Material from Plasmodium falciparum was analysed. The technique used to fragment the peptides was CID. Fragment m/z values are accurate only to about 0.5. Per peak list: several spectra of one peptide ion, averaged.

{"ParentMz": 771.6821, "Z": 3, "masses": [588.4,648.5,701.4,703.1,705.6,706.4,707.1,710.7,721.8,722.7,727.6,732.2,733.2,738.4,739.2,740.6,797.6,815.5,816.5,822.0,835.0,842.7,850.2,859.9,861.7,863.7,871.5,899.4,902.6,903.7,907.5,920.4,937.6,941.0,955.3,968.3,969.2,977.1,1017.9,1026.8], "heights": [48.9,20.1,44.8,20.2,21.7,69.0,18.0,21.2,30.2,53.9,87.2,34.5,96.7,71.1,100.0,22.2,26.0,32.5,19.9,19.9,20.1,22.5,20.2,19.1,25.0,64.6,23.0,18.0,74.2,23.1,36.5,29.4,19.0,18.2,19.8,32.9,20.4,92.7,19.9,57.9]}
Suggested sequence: PTEMNS(ph)SLLDNESNLNLVDK - low, 40% or PTEMNSS(ph)LLDNESNLNLVDK - very low, 35% or PT(ph)EMNSSLLDNESNLNLVDK - very low, 15%
What each peak is (top candidate):
588.4 → y5
701.4 → y6
706.4 → b12^2
739.2 → precursor-H3PO4^3
815.5 → y7
816.5 → y7 isotope
822.0 → y15-H3PO4^2
863.7 → b15^2
902.6 → y8
903.7 → y8 isotope
920.4 → b16^2
977.1 → b17^2
1026.8 → b18^2